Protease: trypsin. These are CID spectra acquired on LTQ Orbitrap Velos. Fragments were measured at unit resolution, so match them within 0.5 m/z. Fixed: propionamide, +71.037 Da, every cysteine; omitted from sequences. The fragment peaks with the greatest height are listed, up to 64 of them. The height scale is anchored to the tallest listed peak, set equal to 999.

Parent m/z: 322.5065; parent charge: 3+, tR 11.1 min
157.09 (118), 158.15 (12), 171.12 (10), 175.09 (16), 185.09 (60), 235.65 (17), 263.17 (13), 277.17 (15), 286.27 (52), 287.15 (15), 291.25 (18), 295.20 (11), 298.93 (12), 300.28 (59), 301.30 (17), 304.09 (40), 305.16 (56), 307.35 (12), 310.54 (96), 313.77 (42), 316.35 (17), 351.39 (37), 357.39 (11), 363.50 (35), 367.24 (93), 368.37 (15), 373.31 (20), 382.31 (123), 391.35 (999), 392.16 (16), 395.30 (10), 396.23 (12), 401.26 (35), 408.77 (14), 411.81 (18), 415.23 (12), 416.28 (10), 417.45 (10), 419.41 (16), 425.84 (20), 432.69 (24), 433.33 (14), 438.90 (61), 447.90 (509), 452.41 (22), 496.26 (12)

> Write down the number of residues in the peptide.
8 residues long.

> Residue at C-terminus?
K = lysine.

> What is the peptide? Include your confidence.
ALREEGYK
Reliability: almost certain

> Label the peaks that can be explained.
a2 (157.09), b2 (185.09), b5++ (300.28), y3 (367.24), y3 isotope (368.37), y6-H2O++ (382.31), y6++ (391.35), y7++ (447.90)